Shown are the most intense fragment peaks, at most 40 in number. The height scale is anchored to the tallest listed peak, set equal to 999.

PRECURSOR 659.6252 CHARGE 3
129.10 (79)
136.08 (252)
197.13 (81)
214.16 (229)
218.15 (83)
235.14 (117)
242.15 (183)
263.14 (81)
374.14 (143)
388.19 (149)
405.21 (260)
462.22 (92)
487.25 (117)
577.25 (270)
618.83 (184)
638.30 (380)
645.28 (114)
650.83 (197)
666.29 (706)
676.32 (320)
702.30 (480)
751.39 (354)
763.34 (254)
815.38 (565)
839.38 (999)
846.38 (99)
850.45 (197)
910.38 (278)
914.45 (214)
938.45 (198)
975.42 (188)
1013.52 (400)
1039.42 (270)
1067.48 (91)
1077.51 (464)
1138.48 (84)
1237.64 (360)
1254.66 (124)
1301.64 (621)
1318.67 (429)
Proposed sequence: KFM(+15.99)QDPM(+15.99)EVYVDDEAK (almost certain, 99%)
Elemental formula: C85H129N19O31S2 | Mass error: -0.3 ppm | Matched intensity: 43% | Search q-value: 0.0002 | Residues whose order the peaks leave open: K1-D5, D13-E14, A15-K16
Fragment ions:
- 218.15: y2
- 462.22: y4
- 577.25: y5
- 676.32: y6
- 839.38: y7
- 938.45: y8
- 1067.48: y9
- 666.29: b5
- 763.34: b6
- 910.38: b7
- 1039.42: b8
- 1138.48: b9
- 129.10: y1-H2O
- 846.38: b7-CH4SO
- 638.30: a5
- 374.14: int PM(+15.99)E
- 136.08: immonium Y

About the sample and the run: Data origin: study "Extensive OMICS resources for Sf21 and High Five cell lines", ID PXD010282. The study covers Spodoptera frugiperda and Trichoplusia ni. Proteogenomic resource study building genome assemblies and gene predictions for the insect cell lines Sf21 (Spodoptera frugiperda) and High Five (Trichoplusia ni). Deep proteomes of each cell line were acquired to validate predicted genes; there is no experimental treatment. Sample conditions: strain: High Five; material: cells; extract: tryptic peptides, high pH reversed-phase prefractionated; method: MaxQuant Andromeda peak list, HCD FTMS. Cleavage enzyme: trypsin. Peaks come from MaxQuant's processed lists, in which most multiply charged fragments are given as 1+.